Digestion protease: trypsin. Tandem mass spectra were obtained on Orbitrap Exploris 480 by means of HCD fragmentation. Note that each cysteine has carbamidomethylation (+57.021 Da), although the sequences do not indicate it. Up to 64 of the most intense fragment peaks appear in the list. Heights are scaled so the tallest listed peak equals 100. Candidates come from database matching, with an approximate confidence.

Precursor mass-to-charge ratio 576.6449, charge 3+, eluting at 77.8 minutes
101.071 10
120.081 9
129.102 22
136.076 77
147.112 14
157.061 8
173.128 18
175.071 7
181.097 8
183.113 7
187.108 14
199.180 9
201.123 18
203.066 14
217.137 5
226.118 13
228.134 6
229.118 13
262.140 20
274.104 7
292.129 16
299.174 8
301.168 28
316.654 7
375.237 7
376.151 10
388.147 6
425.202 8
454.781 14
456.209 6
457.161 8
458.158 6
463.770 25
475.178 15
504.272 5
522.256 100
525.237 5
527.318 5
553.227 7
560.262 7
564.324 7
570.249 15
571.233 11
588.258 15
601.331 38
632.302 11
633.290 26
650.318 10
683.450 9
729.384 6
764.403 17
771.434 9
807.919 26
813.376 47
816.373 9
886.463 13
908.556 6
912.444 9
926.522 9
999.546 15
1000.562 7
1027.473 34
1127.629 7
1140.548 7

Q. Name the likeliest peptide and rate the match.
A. {"LSADDVKLDGLPEISR": "near certain"}

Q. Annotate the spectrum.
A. 173.128 a2 | 183.113 b2-H2O | 201.123 b2 | 301.168 y5^2 | 375.237 y3 | 504.272 y4 | 564.324 y10^2 | 601.331 y5 | 729.384 b7 | 764.403 y14^2 | 771.434 y7 | 807.919 y15^2 | 886.463 y8 | 999.546 y9 | 1127.629 y10
Further peaks fit a co-eluting peptide: SDANSLIDVYQPYDK [z=3] - 147.112 y1 | 203.066 b2 | 262.140 y2 | 274.104 b3 | 388.147 b4 | 425.202 y3 | 475.178 b5 | 522.256 y4 | 588.258 b6 | 650.318 y5 | 813.376 y6 | 816.373 b8 | 912.444 y7 | 1027.473 y8